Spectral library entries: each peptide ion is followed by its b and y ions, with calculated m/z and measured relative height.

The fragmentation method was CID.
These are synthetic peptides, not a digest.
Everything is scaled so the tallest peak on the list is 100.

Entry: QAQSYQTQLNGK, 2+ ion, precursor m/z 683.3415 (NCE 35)
1237.617 | 4 [y11+],
1219.570 | 2 [b11+],
1166.580 | 22 [y10+],
1162.549 | 9 [b10+],
1048.506 | 53 [b9+],
1038.521 | 58 [y9+],
951.489 | 33 [y8+],
935.422 | 26 [b8+],
807.363 | 10 [b7+],
788.426 | 100 [y7+],
706.315 | 15 [b6+],
660.367 | 81 [y6+],
578.257 | 20 [b5+],
559.320 | 31 [y5+],
431.261 | 48 [y4+],
415.194 | 10 [b4+],
328.162 | 21 [b3+],
318.177 | 36 [y3+],
204.134 | 26 [y2+],
200.103 | 5 [b2+]

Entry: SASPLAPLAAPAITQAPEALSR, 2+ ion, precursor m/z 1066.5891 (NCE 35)
1871.027 | 2 [b20+],
1790.017 | 1 [y18+],
1757.943 | 1 [b19+],
1676.933 | 4 [y17+],
1605.896 | 92 [y16+],
1508.843 | 2 [y15+],
1460.811 | 16 [b16+],
1395.759 | 13 [y14+],
1389.774 | 8 [b15+],
1324.722 | 47 [y13+],
1261.715 | 2 [b14+],
1253.685 | 100 [y12+],
1160.667 | 18 [b13+],
1156.632 | 3 [y11+],
1085.595 | 5 [y10+],
1047.583 | 7 [b12+],
987.555 | 25 [y20++],
976.546 | 2 [b11+],
972.511 | 19 [y9+],
879.493 | 52 [b10+],
871.463 | 6 [y8+],
808.456 | 22 [b9+],
803.452 | 42 [y16++],
743.405 | 16 [y7+],
737.419 | 7 [b8+],
698.383 | 1 [y14++],
672.367 | 29 [y6+],
627.346 | 1 [y12++],
624.335 | 2 [b7+],
575.315 | 1 [y5+],
527.282 | 23 [b6+],
456.245 | 2 [b5+],
446.272 | 1 [y4+],
375.235 | 1 [y3+]

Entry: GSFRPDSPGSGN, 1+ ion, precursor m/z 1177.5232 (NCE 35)
1045.470 | 6 [b11+],
1033.470 | 3 [y10+],
988.448 | 1 [b10+],
901.416 | 1 [b9+],
886.401 | 1 [y9+],
844.395 | 1 [b8+],
747.342 | 43 [b7+],
730.300 | 4 [y8+],
660.310 | 100 [b6+],
518.221 | 1 [y6+],
448.230 | 4 [b4+],
431.188 | 2 [y5+]

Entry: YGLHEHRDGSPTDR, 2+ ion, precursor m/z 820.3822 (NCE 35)
1465.646 | 66 [b13+],
1306.588 | 3 [y11+],
1249.571 | 1 [b11+],
1065.486 | 5 [b9+],
1040.487 | 7 [y9+],
1008.465 | 82 [b8+],
893.438 | 11 [b7+],
747.327 | 17 [y7+],
738.851 | 2 [y13++],
737.337 | 2 [b6+],
733.326 | 15 [b13++],
710.340 | 3 [y12++],
675.813 | 4 [b12++],
632.300 | 100 [y6+],
600.278 | 15 [b5+],
575.278 | 8 [y5+],
488.246 | 8 [y4+],
471.235 | 4 [b4+],
447.222 | 2 [b7++],
290.146 | 3 [y2+]

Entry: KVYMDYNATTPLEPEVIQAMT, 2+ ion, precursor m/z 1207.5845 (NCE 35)
1964.967 | 4 [b17+],
1892.895 | 1 [y17+],
1851.883 | 4 [b16+],
1777.868 | 1 [y16+],
1752.815 | 3 [b15+],
1623.772 | 2 [b14+],
1614.804 | 4 [y15+],
1526.720 | 50 [b13+],
1500.761 | 5 [y14+],
1429.724 | 6 [y13+],
1397.677 | 12 [b12+],
1328.677 | 16 [y12+],
1284.593 | 2 [b11+],
1227.629 | 75 [y11+],
1187.540 | 100 [b10+],
1148.055 | 6 [b20++],
1130.576 | 20 [y10+],
1086.492 | 24 [b9+],
1047.017 | 5 [b18++],
1017.492 | 15 [y9+],
985.445 | 13 [b8+],
926.445 | 4 [b16++],
914.408 | 5 [b7+],
888.450 | 62 [y8+],
812.390 | 1 [b14++],
800.365 | 5 [b6+],
791.397 | 1 [y7+],
699.342 | 1 [b12++],
662.354 | 2 [y6+],
637.301 | 5 [b5+],
594.274 | 1 [b10++],
563.286 | 4 [y5+],
522.274 | 3 [b4+],
450.202 | 6 [y4+],
391.234 | 1 [b3+]

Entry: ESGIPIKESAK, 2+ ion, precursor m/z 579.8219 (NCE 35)
1029.594 | 2 [y10+],
1012.531 | 6 [b10+],
942.562 | 2 [y9+],
941.494 | 1 [b9+],
885.540 | 2 [y8+],
854.462 | 2 [b8+],
772.456 | 100 [y7+],
725.419 | 1 [b7+],
675.404 | 2 [y6+],
597.324 | 1 [b6+],
562.320 | 17 [y5+],
515.301 | 25 [y10++],
506.769 | 2 [b10++],
484.240 | 1 [b5+],
471.785 | 3 [y9++],
443.274 | 1 [y8++],
434.225 | 3 [y4+],
387.187 | 21 [b4+],
386.732 | 21 [y7++],
305.182 | 3 [y3+],
274.103 | 7 [b3+],
218.150 | 1 [y2+],
217.082 | 1 [b2+]